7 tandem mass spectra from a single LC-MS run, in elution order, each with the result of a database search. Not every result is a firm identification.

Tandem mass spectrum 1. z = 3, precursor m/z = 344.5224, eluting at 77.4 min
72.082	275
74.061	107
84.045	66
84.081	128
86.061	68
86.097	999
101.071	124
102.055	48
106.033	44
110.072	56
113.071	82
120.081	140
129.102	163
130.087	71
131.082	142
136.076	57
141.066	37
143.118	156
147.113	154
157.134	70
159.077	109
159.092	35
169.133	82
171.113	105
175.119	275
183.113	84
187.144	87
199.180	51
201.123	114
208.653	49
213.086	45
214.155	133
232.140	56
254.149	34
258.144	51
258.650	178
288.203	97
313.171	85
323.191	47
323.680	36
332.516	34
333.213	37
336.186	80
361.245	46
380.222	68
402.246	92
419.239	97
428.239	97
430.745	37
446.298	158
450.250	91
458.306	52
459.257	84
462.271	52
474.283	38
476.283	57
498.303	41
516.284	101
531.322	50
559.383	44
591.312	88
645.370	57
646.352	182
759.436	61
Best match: GTEVFHTLK
Confidence in the match: 75%
Peak assignments:
72.08	imm(V)
74.06	y1++
84.05	imm(E-H2O)
84.08	imm(K-NH3)
86.10	imm(L/I)
102.06	imm(E)
110.07	imm(H)
120.08	imm(F)
129.10	y1-H2O
130.09	y1-NH3
131.08	a2
141.07	b2-H2O
147.11	y1
159.08	b2
323.19	y5++
361.25	y3
428.24	y7-H2O++
498.30	y4
645.37	y5

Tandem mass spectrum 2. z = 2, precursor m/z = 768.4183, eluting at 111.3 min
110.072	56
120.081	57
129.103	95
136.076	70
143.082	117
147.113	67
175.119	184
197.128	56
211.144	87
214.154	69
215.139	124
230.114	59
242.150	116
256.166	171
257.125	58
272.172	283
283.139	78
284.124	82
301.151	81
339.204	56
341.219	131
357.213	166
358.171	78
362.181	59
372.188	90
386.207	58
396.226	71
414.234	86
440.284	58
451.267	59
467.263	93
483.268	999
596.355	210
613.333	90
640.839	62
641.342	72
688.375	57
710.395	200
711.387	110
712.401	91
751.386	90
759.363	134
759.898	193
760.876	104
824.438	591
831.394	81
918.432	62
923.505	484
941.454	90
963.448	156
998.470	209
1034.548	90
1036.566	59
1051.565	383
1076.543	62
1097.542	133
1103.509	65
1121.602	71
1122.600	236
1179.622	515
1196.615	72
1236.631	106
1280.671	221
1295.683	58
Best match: AALTGAQVNNLPNPR
Confidence in the match: 99%
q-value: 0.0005
Peak assignments:
143.08	b2
175.12	y1
197.13	int. LT-H2O
211.14	int. LP
215.14	int. LT
230.11	int. TGA
256.17	b3
257.13	int. GAQ
272.17	y2
339.20	b4-H2O
357.21	b4
358.17	int. TGAQ
396.23	b5-H2O
414.23	b5
467.26	b6-H2O
483.27	y4
596.36	y5
613.33	b7
640.84	y12++
641.34	y12++ 13C
688.38	y13-H2O++
710.40	y6
712.40	b8
759.90	prec-NH3++
824.44	y7
923.51	y8
1051.57	y9
1122.60	y10
1179.62	y11
1280.67	y12

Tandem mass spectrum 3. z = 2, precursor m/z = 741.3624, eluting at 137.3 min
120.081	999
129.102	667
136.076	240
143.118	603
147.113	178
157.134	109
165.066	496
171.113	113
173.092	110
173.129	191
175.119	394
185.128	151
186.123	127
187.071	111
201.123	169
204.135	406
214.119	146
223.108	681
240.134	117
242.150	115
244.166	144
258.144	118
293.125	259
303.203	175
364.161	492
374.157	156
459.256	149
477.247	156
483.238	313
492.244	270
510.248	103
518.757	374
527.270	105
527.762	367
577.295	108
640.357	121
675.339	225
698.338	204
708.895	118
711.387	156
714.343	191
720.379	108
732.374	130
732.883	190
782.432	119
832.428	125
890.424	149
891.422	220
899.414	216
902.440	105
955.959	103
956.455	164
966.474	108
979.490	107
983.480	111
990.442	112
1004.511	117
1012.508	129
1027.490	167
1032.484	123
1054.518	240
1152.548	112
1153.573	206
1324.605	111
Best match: none found

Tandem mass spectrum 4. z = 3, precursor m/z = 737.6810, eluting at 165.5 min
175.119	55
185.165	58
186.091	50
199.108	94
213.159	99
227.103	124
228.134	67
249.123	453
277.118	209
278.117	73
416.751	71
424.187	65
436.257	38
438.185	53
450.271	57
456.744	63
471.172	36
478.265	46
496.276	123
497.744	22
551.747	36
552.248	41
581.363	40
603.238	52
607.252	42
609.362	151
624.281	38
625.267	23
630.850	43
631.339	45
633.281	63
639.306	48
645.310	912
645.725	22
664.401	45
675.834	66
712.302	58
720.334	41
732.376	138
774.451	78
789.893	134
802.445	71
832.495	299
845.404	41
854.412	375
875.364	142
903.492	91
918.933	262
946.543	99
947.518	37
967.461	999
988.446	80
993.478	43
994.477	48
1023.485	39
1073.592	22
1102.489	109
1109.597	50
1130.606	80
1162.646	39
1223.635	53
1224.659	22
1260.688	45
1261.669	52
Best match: FEPEEDLEYVELEEQRR as its M+1 isotope
Confidence in the match: 90%
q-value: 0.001
Peak assignments:
175.12	y1
249.12	a2
277.12	b2
471.17	int. PEED
645.31	y15+++
675.83	y10++
732.38	y11++
789.89	y12++
845.40	y13-H2O++
854.41	y13++
918.93	y14++
967.46	y15++

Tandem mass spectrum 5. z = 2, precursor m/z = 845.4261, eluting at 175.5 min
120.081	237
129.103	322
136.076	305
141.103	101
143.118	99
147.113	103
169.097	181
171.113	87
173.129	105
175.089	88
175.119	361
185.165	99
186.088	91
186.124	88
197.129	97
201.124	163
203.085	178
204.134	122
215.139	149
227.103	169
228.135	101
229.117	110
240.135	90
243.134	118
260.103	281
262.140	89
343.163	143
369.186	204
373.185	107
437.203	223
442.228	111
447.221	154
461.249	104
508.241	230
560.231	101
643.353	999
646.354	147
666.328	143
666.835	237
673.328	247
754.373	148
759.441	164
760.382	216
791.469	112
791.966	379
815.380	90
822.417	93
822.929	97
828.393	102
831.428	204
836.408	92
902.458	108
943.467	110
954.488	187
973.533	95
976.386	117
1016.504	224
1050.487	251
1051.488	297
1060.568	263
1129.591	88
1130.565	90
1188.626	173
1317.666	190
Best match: GW[+15.9949]IEQSDVLATDLAR
Confidence in the match: 75%
Peak assignments:
175.12	y1
260.10	b2
373.19	b3
646.35	y6
759.44	y7
973.53	y9
1060.57	y10
1188.63	y11
1317.67	y12

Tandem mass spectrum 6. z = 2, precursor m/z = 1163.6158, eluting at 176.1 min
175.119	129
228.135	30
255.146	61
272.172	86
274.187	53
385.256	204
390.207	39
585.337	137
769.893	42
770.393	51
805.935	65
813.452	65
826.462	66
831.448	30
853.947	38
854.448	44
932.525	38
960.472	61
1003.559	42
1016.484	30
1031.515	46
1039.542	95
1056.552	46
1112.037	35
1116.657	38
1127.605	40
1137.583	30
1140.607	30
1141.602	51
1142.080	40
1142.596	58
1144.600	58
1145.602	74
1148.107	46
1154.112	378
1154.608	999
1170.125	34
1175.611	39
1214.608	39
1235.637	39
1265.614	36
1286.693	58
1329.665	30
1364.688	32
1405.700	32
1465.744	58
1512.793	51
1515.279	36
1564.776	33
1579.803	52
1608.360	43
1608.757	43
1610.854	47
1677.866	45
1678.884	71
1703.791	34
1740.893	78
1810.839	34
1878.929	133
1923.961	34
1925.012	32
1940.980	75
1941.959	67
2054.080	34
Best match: QSVIMAVSSGLGRPEVEAELPR as its M+1 isotope
Confidence in the match: 90%
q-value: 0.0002
Peak assignments:
175.12	y1
228.14	int. GLG
255.15	y2-NH3
272.17	y2
385.26	y3
585.34	y5
813.45	y7
960.47	b10
1039.54	y9
1056.55	b11-NH3
1154.11	prec-H2O++
1154.61	prec-NH3++
1235.64	y11-NH3
1286.69	b13
1512.79	b15
1579.80	y15-NH3
1678.88	y16-NH3
1740.89	b17
1923.96	b19-NH3
1940.98	b19
2054.08	b20

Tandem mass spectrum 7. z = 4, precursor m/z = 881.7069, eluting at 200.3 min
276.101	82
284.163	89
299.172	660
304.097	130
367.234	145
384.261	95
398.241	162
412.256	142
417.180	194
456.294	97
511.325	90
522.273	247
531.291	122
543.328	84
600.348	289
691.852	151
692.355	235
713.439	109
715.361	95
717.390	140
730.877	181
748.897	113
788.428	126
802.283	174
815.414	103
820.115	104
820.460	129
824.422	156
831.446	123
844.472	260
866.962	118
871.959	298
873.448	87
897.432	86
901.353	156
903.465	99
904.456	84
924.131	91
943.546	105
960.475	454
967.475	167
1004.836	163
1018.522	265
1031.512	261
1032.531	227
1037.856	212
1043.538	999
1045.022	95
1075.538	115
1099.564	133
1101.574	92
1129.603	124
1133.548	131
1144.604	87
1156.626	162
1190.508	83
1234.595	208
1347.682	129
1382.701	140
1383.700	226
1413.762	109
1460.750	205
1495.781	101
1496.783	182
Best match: INAIVIEGEQEAHDNYISLGSLIPDQKDELAK as its M+1 isotope
Confidence in the match: 85%
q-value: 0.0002
Peak assignments:
299.17	b3
384.26	a4
398.24	int. NAIV
412.26	b4
511.33	b5
522.27	y9++
924.13	y25+++
1004.84	y27+++
1037.86	y28+++
1043.54	y9
1156.63	y10
1413.76	y13

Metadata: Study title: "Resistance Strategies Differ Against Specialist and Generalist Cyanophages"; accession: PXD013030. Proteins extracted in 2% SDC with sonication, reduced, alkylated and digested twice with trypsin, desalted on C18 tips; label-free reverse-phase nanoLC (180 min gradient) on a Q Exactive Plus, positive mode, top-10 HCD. Conditions of this sample: organism: Synechococcus; treatment: cyanophage infection. The peptides result from digestion with trypsin. Fragmentation: HCD.